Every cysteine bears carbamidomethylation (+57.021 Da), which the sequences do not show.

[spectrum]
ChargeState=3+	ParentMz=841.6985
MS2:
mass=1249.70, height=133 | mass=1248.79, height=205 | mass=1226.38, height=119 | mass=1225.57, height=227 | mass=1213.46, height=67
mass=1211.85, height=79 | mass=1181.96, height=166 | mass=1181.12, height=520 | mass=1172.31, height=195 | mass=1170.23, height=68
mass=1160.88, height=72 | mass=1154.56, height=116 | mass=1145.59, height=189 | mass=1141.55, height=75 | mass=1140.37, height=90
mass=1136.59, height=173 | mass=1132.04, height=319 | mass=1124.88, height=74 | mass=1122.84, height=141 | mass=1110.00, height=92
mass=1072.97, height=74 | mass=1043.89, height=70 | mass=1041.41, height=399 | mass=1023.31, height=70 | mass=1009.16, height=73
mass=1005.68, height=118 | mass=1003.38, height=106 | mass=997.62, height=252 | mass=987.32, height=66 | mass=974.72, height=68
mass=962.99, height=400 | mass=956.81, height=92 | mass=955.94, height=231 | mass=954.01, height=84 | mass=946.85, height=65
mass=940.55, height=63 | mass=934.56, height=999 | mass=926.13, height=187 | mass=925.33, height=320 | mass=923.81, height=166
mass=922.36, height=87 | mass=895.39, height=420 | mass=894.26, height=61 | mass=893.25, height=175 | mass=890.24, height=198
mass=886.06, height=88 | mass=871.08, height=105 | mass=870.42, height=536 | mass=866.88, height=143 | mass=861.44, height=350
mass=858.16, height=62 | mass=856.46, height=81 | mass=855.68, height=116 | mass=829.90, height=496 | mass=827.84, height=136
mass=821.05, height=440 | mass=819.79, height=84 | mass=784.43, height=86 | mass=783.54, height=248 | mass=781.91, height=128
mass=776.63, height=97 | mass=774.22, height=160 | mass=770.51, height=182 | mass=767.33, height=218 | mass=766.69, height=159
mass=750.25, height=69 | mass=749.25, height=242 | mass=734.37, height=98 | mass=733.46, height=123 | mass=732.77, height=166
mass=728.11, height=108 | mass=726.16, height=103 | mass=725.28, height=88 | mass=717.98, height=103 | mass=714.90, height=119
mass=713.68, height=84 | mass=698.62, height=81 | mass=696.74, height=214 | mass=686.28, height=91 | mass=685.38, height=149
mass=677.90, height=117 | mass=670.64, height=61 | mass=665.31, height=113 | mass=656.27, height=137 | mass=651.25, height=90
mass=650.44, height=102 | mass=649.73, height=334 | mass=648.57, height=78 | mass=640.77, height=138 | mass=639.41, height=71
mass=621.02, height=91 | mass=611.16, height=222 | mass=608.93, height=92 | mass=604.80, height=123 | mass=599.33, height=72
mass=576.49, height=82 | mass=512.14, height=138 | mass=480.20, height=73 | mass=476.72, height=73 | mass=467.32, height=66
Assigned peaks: 599.33 -> y6, 649.73 -> b12^2, 656.27 -> y7, 685.38 -> b13^2, 821.05 -> b16^2, 861.44 -> b17-H2O^2, 866.88 -> y18^2, 870.42 -> b17^2, 890.24 -> b8, 895.39 -> y19^2, 934.56 -> b18^2, 940.55 -> y10, 962.99 -> b19^2, 987.32 -> b9-H2O, 997.62 -> b20-H3PO4^2, 1023.31 -> y11-H2O, 1041.41 -> y11, 1132.04 -> b23-H3PO4^2, 1145.59 -> b22^2, 1154.56 -> y12, 1160.88 -> b24-H3PO4^2, 1181.12 -> b23^2, 1225.57 -> y13, 1226.38 -> y13 13C
Shortlist:
#1 DM[Oxidation]GDWLGVDHGVALTGVQGS[Phospho]PTAGS	moderate
#2 DM[Oxidation]GDWLGVDHGVALTGVQGSPT[Phospho]AGS	very weak
Too few site-determining ions to place the modification firmly.
Observed mass: 2522.074 Da

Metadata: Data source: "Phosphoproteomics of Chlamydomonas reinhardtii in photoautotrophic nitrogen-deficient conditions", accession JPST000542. Sample conditions: organism: Chlamydomonas reinhardtii; material: cells; medium: photoautotrophic, nitrogen-deficient, air with 5% CO2. Digestion: trypsin. Instrument: LTQ Orbitrap. The fragment scans are low resolution (about ±0.5 m/z).